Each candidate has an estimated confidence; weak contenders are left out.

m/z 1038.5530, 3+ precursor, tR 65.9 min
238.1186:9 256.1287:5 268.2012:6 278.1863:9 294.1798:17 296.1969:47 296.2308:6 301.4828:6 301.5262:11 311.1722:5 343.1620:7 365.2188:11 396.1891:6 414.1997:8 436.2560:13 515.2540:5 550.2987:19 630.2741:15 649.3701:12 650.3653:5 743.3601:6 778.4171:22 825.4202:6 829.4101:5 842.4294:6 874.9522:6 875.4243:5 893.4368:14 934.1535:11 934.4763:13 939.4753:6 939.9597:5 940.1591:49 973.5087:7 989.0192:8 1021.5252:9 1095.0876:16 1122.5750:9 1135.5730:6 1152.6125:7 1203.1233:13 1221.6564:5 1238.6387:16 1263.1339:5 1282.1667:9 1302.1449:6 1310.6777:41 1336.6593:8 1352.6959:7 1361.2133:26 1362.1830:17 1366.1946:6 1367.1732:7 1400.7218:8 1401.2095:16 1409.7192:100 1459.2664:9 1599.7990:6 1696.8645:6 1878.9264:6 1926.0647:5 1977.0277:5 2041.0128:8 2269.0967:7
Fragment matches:
internal-PTG-H2O: 238.1186
internal-PTG: 256.1287
a3: 268.2012
b3-H2O: 278.1863
y2: 294.1798
b3: 296.1969
internal-EVN: 343.1620
y3: 365.2188
internal-EVNA: 414.1997
y4: 436.2560
y5: 550.2987
y6: 649.3701
y7: 778.4171
y15++: 874.9522
y8-H2O: 875.4243
y8: 893.4368
y16++: 939.4753
y26+++: 940.1591
y17++: 989.0192
y9: 1021.5252
y19++: 1095.0876
y10: 1122.5750
y20++: 1152.6125
y21++: 1203.1233
y11: 1221.6564
y22++: 1238.6387
y23++: 1282.1667
y24-NH3++: 1302.1449
y24++: 1310.6777
y25-NH3++: 1352.6959
y25++: 1361.2133
b26-H2O++: 1366.1946
y26-H2O++: 1400.7218
y26-NH3++: 1401.2095
y26++: 1409.7192
y27++: 1459.2664
y17: 1977.0277
First choice: VPVPTGSATDLVVELEREVTKDEVNAAFK (confidence 99%)
Elemental formula: C137H225N35O47; Calculated monoisotopic mass: 3112.6292 Da; Precursor error: +2.6 ppm; Explained intensity: 74%; Bonds covered: 22 of 28; Measured neutral mass: 3112.637 Da; Residues the ladder does not order: V1-P2, L11-V12, L15-E18, F28-K29

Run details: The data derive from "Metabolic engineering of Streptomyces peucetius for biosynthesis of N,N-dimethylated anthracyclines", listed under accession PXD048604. The biological source of the sample is Streptomyces peucetius subsp. caesius. Protein digestion was performed with trypsin. MS instrument: Q Exactive HF | fragmentation: HCD.